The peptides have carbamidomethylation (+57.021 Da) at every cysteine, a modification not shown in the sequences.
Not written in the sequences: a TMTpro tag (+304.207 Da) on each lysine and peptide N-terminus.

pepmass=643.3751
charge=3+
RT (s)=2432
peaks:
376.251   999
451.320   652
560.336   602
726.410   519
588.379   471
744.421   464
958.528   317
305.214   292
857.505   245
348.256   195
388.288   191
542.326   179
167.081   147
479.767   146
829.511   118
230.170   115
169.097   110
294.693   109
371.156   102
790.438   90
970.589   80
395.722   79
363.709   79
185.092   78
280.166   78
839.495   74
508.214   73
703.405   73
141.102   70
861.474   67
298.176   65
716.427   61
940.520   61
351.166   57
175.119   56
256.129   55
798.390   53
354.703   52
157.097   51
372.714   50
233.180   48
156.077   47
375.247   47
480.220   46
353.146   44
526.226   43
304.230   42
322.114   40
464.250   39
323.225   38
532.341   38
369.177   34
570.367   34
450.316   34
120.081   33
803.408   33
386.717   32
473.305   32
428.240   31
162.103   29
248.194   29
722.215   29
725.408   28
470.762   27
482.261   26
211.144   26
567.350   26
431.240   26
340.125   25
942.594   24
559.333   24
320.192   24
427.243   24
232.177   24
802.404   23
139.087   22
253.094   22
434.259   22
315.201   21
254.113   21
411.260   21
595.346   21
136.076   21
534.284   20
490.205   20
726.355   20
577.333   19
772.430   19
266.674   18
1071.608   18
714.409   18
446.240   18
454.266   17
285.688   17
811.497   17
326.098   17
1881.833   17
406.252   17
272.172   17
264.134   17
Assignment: APSPSLLPASDHK
Est. probability: 99%
Modified residues: only the fixed ones
Error: +0.6 ppm
Explained intensity: 80%
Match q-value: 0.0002
Protein: SH3 and multiple ankyrin repeat domains protein 1 (Shank1, Q9WV48)
Position in protein: 2004-2016
Precursor neutral mass: 1927.103 Da
Stretches of unproven order: P4-S5
Ion assignments: 141.102 int. PA-CO; 157.097 int. PS-CO; 167.081 int. PS-H2O; 169.097 int. PA; 185.092 int. PS; 211.144 int. LP; 253.094 int. DH; 256.129 int. PAS; 280.166 int. PSL-H2O; 294.693 y2(2+); 298.176 int. PSL; 305.214 intact tag; 322.114 int. SDH-H2O; 340.125 int. SDH; 348.256 a1; 369.177 int. PSPS; 371.156 int. PASD; 376.251 b1; 386.717 y4-H2O(2+); 395.722 y4(2+); 411.260 int. PSLL; 431.240 y5(2+); 451.320 y1; 470.762 y6-H2O(2+); 473.305 b2; 479.767 y6(2+); 482.261 int. PSPSL; 508.214 int. PASDH; 532.341 a3; 542.326 b3-H2O; 560.336 b3; 570.367 y2-H2O; 588.379 y2; 595.346 int. PSPSLL; 703.405 y3; 716.427 a5; 726.410 b5-H2O; 744.421 b5; 772.430 y4-H2O; 790.438 y4; 829.511 a6; 839.495 b6-H2O; 857.505 b6; 861.474 y5; 940.520 y6-H2O; 942.594 a7; 958.528 y6; 970.589 b7; 1071.608 y7

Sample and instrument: Derived from Rattus norvegicus. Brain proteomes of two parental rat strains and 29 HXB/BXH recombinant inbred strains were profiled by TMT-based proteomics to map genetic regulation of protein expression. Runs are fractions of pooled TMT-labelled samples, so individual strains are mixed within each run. Recorded for this sample: material: whole brain. Proteolysis was carried out with trypsin. Setup: Orbitrap Fusion, HCD.